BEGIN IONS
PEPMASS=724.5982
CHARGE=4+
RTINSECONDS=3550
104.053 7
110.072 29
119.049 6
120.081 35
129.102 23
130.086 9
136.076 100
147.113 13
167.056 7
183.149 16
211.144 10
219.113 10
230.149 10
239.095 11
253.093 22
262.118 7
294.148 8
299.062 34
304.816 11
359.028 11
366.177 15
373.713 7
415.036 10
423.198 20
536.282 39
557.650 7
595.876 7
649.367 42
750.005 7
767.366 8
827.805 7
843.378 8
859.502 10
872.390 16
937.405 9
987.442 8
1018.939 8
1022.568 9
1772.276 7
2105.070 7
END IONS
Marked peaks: 136.076 [immonium Y], 649.367 [b6], 536.282 [b5], 110.072 [immonium H], 129.102 [y1-H2O], 253.093 [b2], 423.198 [b4], 183.149 [int IP-CO], 366.177 [b3], 147.113 [y1], 859.502 [b8], 211.144 [int IP], 230.149 [y2-CH4SO], 937.405 [y16++], 1022.568 [b9], 130.086 [y1-NH3], 294.148 [y2], 1018.939 [y17++], 104.053 [immonium M], 373.713 [b7++]
Sequence: DHLGIIPLYMGYDEHGQLYVASEM(ox)K [0.75]; else DHLGIIPLYM(ox)GYDEHGQLYVASEMK [0.15]
The fragments leave the site open.
Protein: Asparagine synthetase B [glutamine-hydrolyzing] (asnB, P22106)
Location: 139-163
Measured neutral mass: 2894.364 Da

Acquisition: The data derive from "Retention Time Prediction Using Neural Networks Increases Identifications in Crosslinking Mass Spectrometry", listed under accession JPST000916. The sample originates from Escherichia coli. Sample conditions: strain: K-12 BW25113; material: cell lysate (soluble high molecular weight proteome); treatment: crosslinked with disuccinimidyl suberate; extract: SEC fractions pooled, SCX and hSAX fractionation; fraction: SCX 18, hSAX 10. Cleavage enzyme: trypsin. MS/MS acquired on Q Exactive.